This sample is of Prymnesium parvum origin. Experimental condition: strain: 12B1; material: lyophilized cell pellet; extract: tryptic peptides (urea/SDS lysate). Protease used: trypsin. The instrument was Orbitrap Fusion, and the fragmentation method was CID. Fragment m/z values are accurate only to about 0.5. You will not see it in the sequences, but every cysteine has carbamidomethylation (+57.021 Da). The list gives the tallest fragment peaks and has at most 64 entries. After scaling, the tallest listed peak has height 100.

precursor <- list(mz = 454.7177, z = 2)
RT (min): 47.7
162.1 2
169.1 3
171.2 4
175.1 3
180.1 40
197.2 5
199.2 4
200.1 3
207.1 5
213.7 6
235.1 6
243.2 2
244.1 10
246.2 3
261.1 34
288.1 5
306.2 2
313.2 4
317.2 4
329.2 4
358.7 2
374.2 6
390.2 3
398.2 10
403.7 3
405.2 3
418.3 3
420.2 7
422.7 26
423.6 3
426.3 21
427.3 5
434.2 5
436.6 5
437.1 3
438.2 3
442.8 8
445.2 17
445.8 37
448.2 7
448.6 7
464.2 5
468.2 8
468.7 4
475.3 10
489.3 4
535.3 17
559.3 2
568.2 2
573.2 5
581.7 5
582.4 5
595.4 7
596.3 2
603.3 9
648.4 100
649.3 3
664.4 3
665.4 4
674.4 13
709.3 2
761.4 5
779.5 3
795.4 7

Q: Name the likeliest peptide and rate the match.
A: LM(ox)LDNMR (0.99)

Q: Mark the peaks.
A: y5 (648.4), parent-18(2+) (445.8), b2 (261.1), y4 (535.3), b2-17 (244.1), y6(2+) (398.2), b5 (603.3), y3 (420.2), y6 (795.4), b3 (374.2), b4 (489.3), y1 (175.1), y5 iso1 (649.3), b2-18 (243.2), y2 (306.2)

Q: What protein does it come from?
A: TauD/TfdA-like domain-containing protein (AB1Y20_007650, A0AB34IYC8), residues 401 to 407; it is shared, with other genes numbering 1.

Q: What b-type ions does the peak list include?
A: b2, b3, b4 and b5.

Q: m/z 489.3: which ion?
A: The peak at m/z 489.3 is b4: the first 4 residues (LMLD), charge 1+.